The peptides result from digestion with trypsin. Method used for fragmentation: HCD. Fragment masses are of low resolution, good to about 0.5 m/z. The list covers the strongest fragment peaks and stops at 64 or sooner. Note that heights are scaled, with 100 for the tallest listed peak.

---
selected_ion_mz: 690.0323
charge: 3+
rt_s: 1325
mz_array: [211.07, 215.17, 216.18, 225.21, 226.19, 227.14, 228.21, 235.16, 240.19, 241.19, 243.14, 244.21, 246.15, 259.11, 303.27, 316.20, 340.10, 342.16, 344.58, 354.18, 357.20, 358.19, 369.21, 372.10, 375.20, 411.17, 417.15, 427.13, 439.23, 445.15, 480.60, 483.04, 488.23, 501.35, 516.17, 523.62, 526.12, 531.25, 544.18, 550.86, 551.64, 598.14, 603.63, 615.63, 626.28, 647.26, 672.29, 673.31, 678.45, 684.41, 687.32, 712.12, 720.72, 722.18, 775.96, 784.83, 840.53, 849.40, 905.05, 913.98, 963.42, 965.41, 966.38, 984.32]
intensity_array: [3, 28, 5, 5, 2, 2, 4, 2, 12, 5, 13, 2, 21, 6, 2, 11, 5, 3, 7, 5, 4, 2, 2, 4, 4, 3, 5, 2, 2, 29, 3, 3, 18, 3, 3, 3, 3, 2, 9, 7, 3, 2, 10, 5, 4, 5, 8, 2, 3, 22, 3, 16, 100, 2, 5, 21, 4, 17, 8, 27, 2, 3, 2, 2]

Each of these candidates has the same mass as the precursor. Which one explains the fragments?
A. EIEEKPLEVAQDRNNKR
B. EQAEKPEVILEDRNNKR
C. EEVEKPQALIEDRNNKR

Answer: A, EIEEKPLEVAQDRNNKR. Looking at matched b and y ions, we get 14 for A, 6 for B and 12 for C.

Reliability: 99%
Peak annotations: 303.27: y2, 417.15: y3, 687.32: y5, 550.86: y9²⁺, 720.72: y12²⁺, 784.83: y13²⁺, 849.40: y14²⁺, 243.14: b2, 372.10: b3, 225.21: b2-H2O, 354.18: b3-H2O, 215.17: a2, 684.41: precursor-H2O³⁺